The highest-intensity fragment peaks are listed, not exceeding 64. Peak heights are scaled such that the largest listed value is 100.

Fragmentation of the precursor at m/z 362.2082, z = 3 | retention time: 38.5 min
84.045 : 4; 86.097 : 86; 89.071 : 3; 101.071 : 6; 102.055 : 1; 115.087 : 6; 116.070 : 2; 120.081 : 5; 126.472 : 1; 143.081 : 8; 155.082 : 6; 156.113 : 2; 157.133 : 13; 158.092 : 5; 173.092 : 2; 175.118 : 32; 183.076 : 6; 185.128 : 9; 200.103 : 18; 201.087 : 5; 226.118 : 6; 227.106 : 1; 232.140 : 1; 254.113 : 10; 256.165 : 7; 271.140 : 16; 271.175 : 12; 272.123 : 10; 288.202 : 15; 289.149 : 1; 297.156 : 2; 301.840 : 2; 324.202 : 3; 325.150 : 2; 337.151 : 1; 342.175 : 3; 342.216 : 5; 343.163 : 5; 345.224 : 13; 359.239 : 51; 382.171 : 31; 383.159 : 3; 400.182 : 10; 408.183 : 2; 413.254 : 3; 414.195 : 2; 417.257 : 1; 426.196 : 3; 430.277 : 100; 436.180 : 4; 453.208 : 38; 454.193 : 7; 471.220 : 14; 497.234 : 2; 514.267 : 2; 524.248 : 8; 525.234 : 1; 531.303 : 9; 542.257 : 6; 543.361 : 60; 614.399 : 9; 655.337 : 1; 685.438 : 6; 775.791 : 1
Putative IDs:
  EAAQAALAAIR [99%]
Modifications: none | Calculated monoisotopic mass: 1083.6037 Da | Explained intensity: 88% | Bond coverage: 9 of 10 | Source protein: Macro domain-containing protein (SMACR_03037, A0A8S8ZV40) | Protein positions: 218-228 | Precursor neutral mass: 1083.603 Da | Order not shown by the fragments: E1-A2
Peak identities: y1 = 175.12 | y2 = 288.20 | y3 = 359.24 | y4 = 430.28 | y5 = 543.36 | y6 = 614.40 | y7 = 685.44 | b2 = 201.09 | b3 = 272.12 | b4 = 400.18 | b5 = 471.22 | b6 = 542.26 | b7 = 655.34 | y1-NH3 = 158.09 | y2-NH3 = 271.18 | y3-NH3 = 342.22 | y4-NH3 = 413.25 | b2-H2O = 183.08 | b3-H2O = 254.11 | b4-H2O = 382.17 | b4-NH3 = 383.16 | b5-H2O = 453.21 | b5-NH3 = 454.19 | b6-H2O = 524.25 | b6-NH3 = 525.23 | a1 = 102.06 | a2 = 173.09 | int. AA-CO = 115.09 | int. AA = 143.08 | int. AL-CO = 157.13 | int. AL = 185.13 | int. AQ = 200.10 | int. AAL = 256.17 | int. AAQ = 271.14 | int. AAQA = 342.18 | imm E-H2O = 84.05 | imm L/I = 86.10 | imm Q = 101.07

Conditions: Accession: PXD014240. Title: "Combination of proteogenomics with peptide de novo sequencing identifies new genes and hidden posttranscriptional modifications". Source species: Sordaria macrospora. The sample: strain: R19027 (wild type); genotype: wild type; genome: PRJNA391581; material: mycelium; time: 7 days; medium: BMM liquid medium; method: trypsin digestion, pH 8. Protease for the digest: trypsin.